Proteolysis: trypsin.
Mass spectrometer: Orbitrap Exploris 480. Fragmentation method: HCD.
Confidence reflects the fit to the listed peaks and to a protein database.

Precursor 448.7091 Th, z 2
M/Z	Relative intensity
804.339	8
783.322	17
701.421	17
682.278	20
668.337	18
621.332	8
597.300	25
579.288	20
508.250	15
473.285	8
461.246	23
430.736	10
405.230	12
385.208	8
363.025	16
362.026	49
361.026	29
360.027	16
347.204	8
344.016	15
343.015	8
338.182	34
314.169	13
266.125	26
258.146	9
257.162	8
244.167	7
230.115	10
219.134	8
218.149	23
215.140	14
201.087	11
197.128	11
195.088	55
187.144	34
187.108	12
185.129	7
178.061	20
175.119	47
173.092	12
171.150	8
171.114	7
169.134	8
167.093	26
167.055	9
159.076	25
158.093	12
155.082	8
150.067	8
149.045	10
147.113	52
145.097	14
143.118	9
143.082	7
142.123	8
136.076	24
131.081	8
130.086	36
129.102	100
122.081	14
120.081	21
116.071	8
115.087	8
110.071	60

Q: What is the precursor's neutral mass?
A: Computed: 895.404 Da. Method: (m/z − 1.00728) × 2.

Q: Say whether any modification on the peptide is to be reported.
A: No modifications to list.

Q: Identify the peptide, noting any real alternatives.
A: LTNDDYR (confidence 0.90)

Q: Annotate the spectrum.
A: y1 at 175.119; y2 at 338.182; y5 at 682.278; y6 at 783.322; b2 at 215.140; y1-NH3 at 158.093; b2-H2O at 197.128; a2 at 187.144; immonium Y at 136.076

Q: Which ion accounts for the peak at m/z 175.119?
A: The peak at m/z 175.119 is assigned to y1, which represents the last residue (R), charge 1+.